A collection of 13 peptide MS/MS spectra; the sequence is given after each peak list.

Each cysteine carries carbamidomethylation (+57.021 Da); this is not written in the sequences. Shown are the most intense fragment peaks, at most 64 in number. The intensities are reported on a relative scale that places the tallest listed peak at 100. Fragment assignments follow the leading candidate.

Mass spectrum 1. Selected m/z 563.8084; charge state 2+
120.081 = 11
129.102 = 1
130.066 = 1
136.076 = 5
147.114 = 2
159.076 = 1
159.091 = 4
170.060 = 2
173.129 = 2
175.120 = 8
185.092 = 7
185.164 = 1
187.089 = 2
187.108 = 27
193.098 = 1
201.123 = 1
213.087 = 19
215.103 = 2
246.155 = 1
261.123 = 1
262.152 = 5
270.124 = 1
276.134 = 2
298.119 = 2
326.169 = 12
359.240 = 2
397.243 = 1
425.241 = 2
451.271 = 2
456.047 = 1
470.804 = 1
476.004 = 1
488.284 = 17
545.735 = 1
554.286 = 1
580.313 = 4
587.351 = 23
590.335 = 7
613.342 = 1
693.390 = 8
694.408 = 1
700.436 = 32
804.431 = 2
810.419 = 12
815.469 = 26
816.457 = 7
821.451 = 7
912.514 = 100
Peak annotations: 912.514 y8; 700.436 y6; 187.108 a2; 815.469 y7; 587.351 y5; 213.087 internal PD; 488.284 y4; 326.169 internal PDL; 175.120 y1; 185.092 internal PD-CO; 359.240 y3; 215.103 b2; 425.241 internal VPDL; 554.286 internal PDLVE; 246.155 y2
Hits:
1. DVPDLVEIAR 99%

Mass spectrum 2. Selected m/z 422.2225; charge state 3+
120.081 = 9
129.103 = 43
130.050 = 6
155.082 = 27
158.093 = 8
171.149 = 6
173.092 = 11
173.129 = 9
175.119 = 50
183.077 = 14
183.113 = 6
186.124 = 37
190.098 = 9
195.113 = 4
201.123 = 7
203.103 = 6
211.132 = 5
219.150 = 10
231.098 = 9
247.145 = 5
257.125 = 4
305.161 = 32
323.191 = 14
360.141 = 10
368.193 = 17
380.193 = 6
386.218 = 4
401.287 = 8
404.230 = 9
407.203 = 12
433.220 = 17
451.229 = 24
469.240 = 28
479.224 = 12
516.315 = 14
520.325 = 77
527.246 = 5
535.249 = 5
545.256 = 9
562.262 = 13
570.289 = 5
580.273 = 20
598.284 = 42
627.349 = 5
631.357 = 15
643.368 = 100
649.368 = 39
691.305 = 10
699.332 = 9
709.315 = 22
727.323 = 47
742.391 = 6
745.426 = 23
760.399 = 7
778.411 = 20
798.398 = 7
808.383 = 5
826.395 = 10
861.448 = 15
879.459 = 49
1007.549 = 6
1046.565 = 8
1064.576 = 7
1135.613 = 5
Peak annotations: 520.325 y4; 175.119 y1; 879.459 y7; 727.323 b7-H2O; 598.284 b6-H2O; 649.368 y5; 186.124 internal GK; 305.161 y2-NH3; 469.240 b5-H2O; 778.411 y6; 368.193 b4-H2O; 631.357 y5-H2O; 861.448 y7-H2O; 183.077 b2-H2O; 173.092 a2; 360.141 internal TEE; 219.150 internal VF-CO; 826.395 b8-H2O; 120.081 imm(F); 404.230 y3-NH3; 231.098 internal TE; 158.093 y1-NH3; 1046.565 y9-H2O; 1064.576 y9; 760.399 y6-H2O; 203.103 internal TE-CO; 1007.549 y8; 211.132 y3++; 247.145 internal VF; 1135.613 y10
Hits:
1. EAGKTEEVVFR 99%

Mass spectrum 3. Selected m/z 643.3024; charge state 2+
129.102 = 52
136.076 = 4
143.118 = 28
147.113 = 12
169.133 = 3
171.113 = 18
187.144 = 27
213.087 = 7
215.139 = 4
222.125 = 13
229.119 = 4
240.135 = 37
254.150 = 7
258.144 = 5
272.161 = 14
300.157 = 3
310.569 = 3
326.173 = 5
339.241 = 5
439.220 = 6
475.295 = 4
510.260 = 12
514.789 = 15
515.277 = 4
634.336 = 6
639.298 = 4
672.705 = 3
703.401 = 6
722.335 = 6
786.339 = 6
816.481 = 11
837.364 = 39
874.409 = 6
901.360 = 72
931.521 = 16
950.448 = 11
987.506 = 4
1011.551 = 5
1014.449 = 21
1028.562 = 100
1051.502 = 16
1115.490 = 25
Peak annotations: 901.360 y7; 129.102 y1-H2O; 837.364 y7-CH4SO; 143.118 a2; 1115.490 y9; 1014.449 y8; 171.113 b2; 1051.502 y9-CH4SO; 272.161 b3; 147.113 y1; 510.260 y4; 950.448 y8-CH4SO; 254.150 b3-H2O; 786.339 y6; 722.335 y6-CH4SO; 439.220 y3; 258.144 y2-H2O; 136.076 imm(Y); 639.298 y5
Hits:
1. GLTIDM[+15.9949]EAYEK 99%

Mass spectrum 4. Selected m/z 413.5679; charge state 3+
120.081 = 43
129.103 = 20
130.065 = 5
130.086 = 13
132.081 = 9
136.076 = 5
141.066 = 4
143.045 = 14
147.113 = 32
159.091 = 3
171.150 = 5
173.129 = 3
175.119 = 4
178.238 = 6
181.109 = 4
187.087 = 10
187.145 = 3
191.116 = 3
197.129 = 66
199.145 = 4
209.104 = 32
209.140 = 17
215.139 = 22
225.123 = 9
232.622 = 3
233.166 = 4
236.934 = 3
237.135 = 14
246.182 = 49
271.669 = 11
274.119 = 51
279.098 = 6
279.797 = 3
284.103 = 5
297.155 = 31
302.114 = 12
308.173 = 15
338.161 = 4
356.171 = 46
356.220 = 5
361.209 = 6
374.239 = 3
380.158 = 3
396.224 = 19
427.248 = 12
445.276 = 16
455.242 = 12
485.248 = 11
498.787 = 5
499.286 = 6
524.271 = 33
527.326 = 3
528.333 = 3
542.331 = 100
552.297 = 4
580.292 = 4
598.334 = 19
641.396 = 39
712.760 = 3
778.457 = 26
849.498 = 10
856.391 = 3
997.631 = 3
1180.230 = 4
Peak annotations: 542.331 y5; 197.129 internal VP; 246.182 y2; 356.171 internal FAH; 120.081 imm(F); 641.396 y6; 147.113 y1; 209.104 internal AH; 297.155 internal PAQ; 778.457 y7; 215.139 a2; 129.103 y1-H2O; 396.224 internal VPAQ; 209.140 internal HV-CO; 445.276 y4; 308.173 internal AHV; 237.135 internal HV; 130.086 y1-NH3; 455.242 internal FAHV; 271.669 y5++; 849.498 y8; 225.123 b2-H2O; 499.286 y9++ M+1; 498.787 y9++; 580.292 b5-H2O; 181.109 internal AH-CO; 374.239 y3
Hits:
1. ELFAHVPAQVK 99%

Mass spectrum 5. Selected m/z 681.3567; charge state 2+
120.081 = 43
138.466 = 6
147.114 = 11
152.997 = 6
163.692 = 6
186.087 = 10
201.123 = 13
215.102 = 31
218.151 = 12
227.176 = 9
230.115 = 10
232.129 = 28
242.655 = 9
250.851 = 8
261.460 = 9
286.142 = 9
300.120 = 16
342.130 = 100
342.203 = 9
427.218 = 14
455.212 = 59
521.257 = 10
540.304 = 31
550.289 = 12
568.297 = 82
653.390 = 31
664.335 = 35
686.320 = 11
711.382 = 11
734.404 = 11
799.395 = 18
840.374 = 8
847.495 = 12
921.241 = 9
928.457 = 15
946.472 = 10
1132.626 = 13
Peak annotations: 342.130 b3-NH3; 120.081 imm(F); 215.102 y2-NH3; 232.129 y2; 799.395 b7; 928.457 b8-H2O; 686.320 b6; 946.472 b8; 230.115 b2; 286.142 y3-NH3
Hits:
1. TQEQAQLFLANV 90%

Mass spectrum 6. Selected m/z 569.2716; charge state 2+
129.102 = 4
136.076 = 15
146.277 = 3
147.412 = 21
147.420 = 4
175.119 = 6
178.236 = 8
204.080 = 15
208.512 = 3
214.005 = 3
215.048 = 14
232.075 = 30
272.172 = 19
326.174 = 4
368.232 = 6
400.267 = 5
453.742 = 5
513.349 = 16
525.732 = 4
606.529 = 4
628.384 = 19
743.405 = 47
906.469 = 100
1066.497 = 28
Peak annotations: 906.469 y7; 743.405 y6; 232.075 b2; 1066.497 y8; 272.172 y2; 513.349 y4; 136.076 imm(Y); 204.080 a2; 175.119 y1; 400.267 y3; 453.742 y7++
Hits:
1. ACYDDLKPR 99%

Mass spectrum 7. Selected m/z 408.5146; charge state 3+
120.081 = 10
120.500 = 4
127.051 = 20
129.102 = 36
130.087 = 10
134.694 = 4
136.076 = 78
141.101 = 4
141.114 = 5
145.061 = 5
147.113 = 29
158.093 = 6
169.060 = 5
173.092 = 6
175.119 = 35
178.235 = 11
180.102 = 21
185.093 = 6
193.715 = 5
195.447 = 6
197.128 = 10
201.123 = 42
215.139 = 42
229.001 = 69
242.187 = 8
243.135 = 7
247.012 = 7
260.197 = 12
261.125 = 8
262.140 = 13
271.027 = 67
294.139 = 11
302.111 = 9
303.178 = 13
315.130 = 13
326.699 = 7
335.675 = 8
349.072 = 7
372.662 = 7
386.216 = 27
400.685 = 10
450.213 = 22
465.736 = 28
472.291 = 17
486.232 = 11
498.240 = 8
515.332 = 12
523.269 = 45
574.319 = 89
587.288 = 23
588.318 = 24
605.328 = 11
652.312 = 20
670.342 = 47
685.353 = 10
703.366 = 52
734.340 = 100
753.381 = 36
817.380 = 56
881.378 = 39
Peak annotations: 734.340 y5; 817.380 y6-CH4SO; 670.342 y5-CH4SO; 881.378 y6; 175.119 y1; 386.216 y3-CH4SO; 450.213 y3; 262.140 y4-CH4SO++; 303.178 y2; 294.139 y4++; 120.081 imm(F); 158.093 y1-NH3
Hits:
1. GGDLM[+15.9949]FHM[+15.9949]QR 99%

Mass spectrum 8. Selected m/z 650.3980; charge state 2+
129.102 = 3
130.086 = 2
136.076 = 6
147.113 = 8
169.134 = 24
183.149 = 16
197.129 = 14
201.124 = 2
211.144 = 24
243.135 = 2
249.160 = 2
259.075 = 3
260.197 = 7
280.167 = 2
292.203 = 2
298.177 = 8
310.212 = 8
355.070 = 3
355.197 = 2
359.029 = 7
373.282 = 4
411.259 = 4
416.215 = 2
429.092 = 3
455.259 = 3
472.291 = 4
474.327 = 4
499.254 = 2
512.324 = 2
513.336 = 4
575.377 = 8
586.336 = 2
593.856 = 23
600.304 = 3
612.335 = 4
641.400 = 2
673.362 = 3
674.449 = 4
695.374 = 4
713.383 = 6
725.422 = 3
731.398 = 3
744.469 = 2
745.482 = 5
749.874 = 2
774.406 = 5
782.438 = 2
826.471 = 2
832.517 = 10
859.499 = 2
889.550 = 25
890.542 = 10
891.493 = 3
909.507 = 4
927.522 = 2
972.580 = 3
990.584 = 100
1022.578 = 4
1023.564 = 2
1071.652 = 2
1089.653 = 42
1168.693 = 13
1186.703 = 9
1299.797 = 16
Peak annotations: 990.584 y10; 1089.653 y11; 889.550 y9; 169.134 internal PV-CO; 211.144 b2; 593.856 y12++; 1299.797 precursor; 183.149 a2; 197.129 internal PV; 1168.693 y12-H2O; 832.517 y8; 1186.703 y12; 298.177 internal PVT; 575.377 y5; 310.212 b3; 147.113 y1; 260.197 y2; 745.482 y7; 909.507 b10-H2O; 411.259 b4; 1022.578 b11-H2O; 474.327 y4; 674.449 y6; 373.282 y3; 129.102 y1-H2O; 972.580 y10-H2O; 725.422 b8; 201.124 internal VT; 280.167 internal PVT-H2O; 355.197 internal PVTG; 927.522 b10; 1071.652 y11-H2O; 641.400 precursor-H2O++; 130.086 y1-NH3; 292.203 b3-H2O; 826.471 b9
Hits:
1. LPVTGSAVTTLLK 99%

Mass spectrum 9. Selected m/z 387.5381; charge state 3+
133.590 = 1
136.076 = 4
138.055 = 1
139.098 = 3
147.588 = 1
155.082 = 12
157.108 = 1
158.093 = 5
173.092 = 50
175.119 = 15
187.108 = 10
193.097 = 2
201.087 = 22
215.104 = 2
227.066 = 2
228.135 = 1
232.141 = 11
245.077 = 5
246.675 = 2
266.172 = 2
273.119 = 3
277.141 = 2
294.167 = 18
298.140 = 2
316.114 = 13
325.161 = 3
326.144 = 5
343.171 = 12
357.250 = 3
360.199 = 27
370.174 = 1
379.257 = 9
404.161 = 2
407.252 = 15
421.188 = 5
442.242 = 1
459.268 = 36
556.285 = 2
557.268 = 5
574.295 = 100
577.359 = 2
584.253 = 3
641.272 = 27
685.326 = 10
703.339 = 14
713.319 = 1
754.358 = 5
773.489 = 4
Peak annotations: 641.272 y5; 294.167 b2; 175.119 y1; 407.252 b3; 379.257 a3; 421.188 y3; 158.093 y1-NH3; 754.358 y6; 136.076 imm(Y); 584.253 y4; 273.119 y2-NH3; 266.172 a2; 577.359 b5; 277.141 b2-NH3; 404.161 y3-NH3; 147.588 b2++; 157.108 y1-H2O
Hits:
1. RHIIGYMDR 99%

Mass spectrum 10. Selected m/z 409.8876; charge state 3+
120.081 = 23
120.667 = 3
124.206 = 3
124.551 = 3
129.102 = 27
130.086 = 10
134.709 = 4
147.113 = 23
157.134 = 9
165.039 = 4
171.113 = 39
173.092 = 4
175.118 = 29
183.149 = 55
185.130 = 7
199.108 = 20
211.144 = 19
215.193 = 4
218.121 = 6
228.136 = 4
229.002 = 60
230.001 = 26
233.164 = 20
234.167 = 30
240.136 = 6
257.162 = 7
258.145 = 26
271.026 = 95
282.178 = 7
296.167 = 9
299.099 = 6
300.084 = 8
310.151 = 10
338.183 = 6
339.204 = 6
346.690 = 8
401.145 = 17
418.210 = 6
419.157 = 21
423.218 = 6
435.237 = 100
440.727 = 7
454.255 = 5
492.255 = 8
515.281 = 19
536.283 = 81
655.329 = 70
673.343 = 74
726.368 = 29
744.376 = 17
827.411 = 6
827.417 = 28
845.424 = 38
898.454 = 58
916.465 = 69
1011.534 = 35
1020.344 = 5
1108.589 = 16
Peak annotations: 435.237 y3; 536.283 y4; 673.343 y5; 655.329 y5-H2O; 916.465 y8; 898.454 y8-H2O; 183.149 internal PL-CO; 171.113 a2; 845.424 y7; 1011.534 y9-H2O; 726.368 y6-H2O; 175.118 y1; 827.417 y7-H2O; 199.108 b2; 211.144 internal PL; 515.281 y9++; 744.376 y6; 1108.589 y10-H2O; 310.151 internal TAH; 157.134 internal LA-CO; 346.690 b7++; 185.130 internal LA; 338.183 y2; 218.121 y3++; 423.218 y7++; 418.210 y3-NH3; 173.092 internal AT
Hits:
1. TPLATAHTPYR 99%

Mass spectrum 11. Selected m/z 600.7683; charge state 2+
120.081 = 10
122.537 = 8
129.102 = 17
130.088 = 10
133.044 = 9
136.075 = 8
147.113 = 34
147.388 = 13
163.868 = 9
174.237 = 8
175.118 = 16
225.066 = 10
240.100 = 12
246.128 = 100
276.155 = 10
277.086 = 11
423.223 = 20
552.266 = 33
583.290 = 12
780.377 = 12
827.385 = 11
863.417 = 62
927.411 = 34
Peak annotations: 246.128 a2; 863.417 y7-CH4SO; 147.113 y1; 927.411 y7; 552.266 y4; 423.223 y3; 129.102 y1-H2O; 780.377 y6; 277.086 internal M[+15.9949]E; 276.155 y2; 120.081 imm(F); 130.088 y1-NH3; 133.044 a1
Hits:
1. CLM[+15.9949]EVEFEK 99%

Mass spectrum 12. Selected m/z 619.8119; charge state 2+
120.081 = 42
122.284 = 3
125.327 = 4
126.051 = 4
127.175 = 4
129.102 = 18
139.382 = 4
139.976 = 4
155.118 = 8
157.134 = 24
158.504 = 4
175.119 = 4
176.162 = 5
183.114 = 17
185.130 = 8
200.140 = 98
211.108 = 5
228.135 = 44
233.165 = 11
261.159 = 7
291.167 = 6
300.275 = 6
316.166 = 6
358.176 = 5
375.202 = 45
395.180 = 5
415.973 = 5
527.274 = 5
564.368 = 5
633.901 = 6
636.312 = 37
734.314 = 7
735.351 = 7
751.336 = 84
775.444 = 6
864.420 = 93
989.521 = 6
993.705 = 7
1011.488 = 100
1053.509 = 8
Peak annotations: 1011.488 y9; 200.140 a2; 864.420 y8; 751.336 y7; 375.202 b3; 228.135 b2; 120.081 imm(F); 636.312 y6; 129.102 y1-H2O; 233.165 internal LF-CO; 261.159 internal LF; 734.314 y7-NH3; 358.176 b3-NH3; 211.108 b2-NH3
Hits:
1. NLFLDGGNNFK 90%

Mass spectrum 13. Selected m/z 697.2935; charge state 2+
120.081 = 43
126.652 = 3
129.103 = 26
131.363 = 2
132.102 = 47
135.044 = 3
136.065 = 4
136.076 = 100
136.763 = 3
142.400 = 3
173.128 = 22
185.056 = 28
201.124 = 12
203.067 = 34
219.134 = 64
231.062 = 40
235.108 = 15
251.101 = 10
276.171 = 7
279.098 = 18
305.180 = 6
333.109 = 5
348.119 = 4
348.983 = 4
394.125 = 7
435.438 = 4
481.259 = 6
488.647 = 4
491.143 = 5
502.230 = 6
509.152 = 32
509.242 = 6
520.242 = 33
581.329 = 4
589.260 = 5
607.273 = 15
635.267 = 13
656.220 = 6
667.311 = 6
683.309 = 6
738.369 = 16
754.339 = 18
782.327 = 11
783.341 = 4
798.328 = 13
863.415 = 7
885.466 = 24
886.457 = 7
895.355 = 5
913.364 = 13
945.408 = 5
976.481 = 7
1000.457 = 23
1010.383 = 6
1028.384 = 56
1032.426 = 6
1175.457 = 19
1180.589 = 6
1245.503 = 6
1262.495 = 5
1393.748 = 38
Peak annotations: 136.076 imm(Y); 219.134 y2; 1028.384 b8; 132.102 y1; 120.081 imm(F); 231.062 b2; 203.067 a2; 520.242 internal DFKE; 509.152 b4; 1000.457 y8; 1175.457 b9; 279.098 internal DY; 738.369 y6; 235.108 internal FS; 913.364 b7; 201.124 y2-H2O; 251.101 internal DY-CO; 276.171 internal FK; 394.125 b3; 1010.383 b8-H2O; 656.220 b5; 1262.495 b10; 491.143 b4-H2O; 895.355 b7-H2O
Hits:
1. DDYDFKEDFSL 99%

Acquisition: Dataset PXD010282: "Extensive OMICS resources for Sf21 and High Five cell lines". The study covers Spodoptera frugiperda and Trichoplusia ni. Digestion enzyme: trypsin. Processing: isotope clusters collapsed and converted to charge 1; other peaks left as measured.